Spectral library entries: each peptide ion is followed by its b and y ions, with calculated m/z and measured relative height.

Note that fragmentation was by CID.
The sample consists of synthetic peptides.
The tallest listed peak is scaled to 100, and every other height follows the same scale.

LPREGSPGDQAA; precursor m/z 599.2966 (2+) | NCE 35
289.151 3 y3
367.245 2 b3
404.178 1 y4
455.225 8 b9 2+
461.199 1 y5
496.288 3 b4
519.254 48 b10 2+
542.755 10 y11 2+
553.309 6 b5
554.773 100 b11 2+
558.252 49 y6
640.341 36 b6
645.284 3 y7
702.305 1 y8
737.394 1 b7
794.416 3 b8
831.348 2 y9
909.442 19 b9
987.449 3 y10
1037.501 5 b10

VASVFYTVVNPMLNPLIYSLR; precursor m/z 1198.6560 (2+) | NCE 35
375.235 4 y3
538.298 18 y4
610.347 1 y10 2+
651.382 6 y5
658.873 1 y11 2+
667.345 2 b6
764.466 2 y6
768.393 3 b7
861.519 39 y7
865.487 1 y15 2+
867.461 6 b8
947.019 2 y16 2+
966.529 7 b9
975.562 33 y8
1020.553 3 y17 2+
1080.572 19 b10
1088.646 7 y9
1113.603 2 y19 2+
1177.625 2 b11
1219.687 2 y10
1308.666 4 b12
1316.740 100 y11
1421.750 6 b13
1430.782 63 y12
1529.851 36 y13
1535.793 11 b14
1628.919 5 y14
1729.967 7 y15
1745.929 3 b16
1859.014 8 b17

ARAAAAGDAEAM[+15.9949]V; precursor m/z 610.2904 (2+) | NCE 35
228.146 1 b2
265.122 12 y2
299.183 1 b3
336.159 8 y3
342.675 1 b8 2+
370.220 5 b4
441.257 9 b5
442.715 5 b10 2+
465.201 5 y4
478.233 11 b11 2+
512.294 10 b6
536.238 5 y5
551.751 100 b12 2+
569.315 5 b7
574.772 2 y12 2+
651.265 1 y6
684.342 8 b8
708.287 7 y7
755.379 10 b9
779.324 8 y8
850.361 4 y9
884.422 27 b10
955.459 37 b11
992.435 2 y11
1102.495 1 b12

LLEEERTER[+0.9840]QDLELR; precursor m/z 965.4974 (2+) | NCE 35
288.203 20 y2
417.246 4 y3
530.330 100 y4
614.303 1 b5
645.357 31 y5
658.849 10 y10 2+
723.371 16 y11 2+
757.378 2 b12 2+
770.404 4 b6
773.415 26 y6
787.892 14 y12 2+
852.413 2 y13 2+
871.452 4 b7
908.955 2 y14 2+
930.500 10 y7
1000.495 22 b8
1157.580 2 b9
1160.591 3 y9
1285.638 4 b10
1400.665 39 b11
1513.749 1 b12
1642.792 12 b13
1755.876 2 b14

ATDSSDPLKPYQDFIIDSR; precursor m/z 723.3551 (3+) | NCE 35
262.151 28 y2
288.119 3 b3
302.177 1 y5 2+
375.151 7 b4
375.711 2 y6 2+
377.178 15 y3
462.183 5 b5
490.262 63 y4
497.254 6 y8 2+
577.210 32 b6
578.785 10 y9 2+
588.283 16 b11 2+
603.346 47 y5
627.312 68 y10 2+
652.312 13 b12 2+
674.263 2 b7
691.359 19 y11 2+
709.825 13 b13 2+
747.901 2 y12 2+
750.414 18 y6
783.360 33 b14 2+
787.347 21 b8
796.428 100 y13 2+
839.902 38 b15 2+
853.941 44 y14 2+
865.441 28 y7
896.444 9 b16 2+
897.457 42 y15 2+
915.442 37 b9
940.973 21 y16 2+
953.957 21 b17 2+
993.500 7 y8
997.473 5 b18 2+
998.487 81 y17 2+
1049.010 2 y18 2+
1156.563 1 y9
1175.558 10 b11
1253.616 4 y10
1303.616 3 b12
1418.643 2 b13

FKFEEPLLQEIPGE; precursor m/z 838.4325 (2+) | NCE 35
302.135 31 y3
415.219 3 y4
544.261 2 y5
552.282 2 b4
672.320 6 y6
681.324 13 b5
687.869 4 b11 2+
736.395 3 b12 2+
764.898 3 y13 2+
778.377 1 b6
785.404 3 y7
891.461 3 b7
995.541 15 y9
1004.545 14 b8
1124.583 4 y10
1132.604 6 b9
1261.646 6 b10
1374.730 100 b11
1400.694 2 y12

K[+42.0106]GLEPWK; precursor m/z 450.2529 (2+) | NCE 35
147.113 8 y1
228.134 20 b2
284.160 8 b5 2+
333.192 8 y2
341.218 44 b3
430.245 100 y3
470.261 46 b4
559.287 21 y4
567.314 3 b5
672.372 33 y5
729.393 32 y6
753.393 22 b6

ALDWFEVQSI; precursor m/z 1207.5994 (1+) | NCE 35
486.235 3 b4
575.304 4 y5
633.303 11 b5
722.372 7 y6
762.346 29 b6
861.414 100 b7
908.451 4 y7
989.473 79 b8
1023.478 4 y8
1076.505 95 b9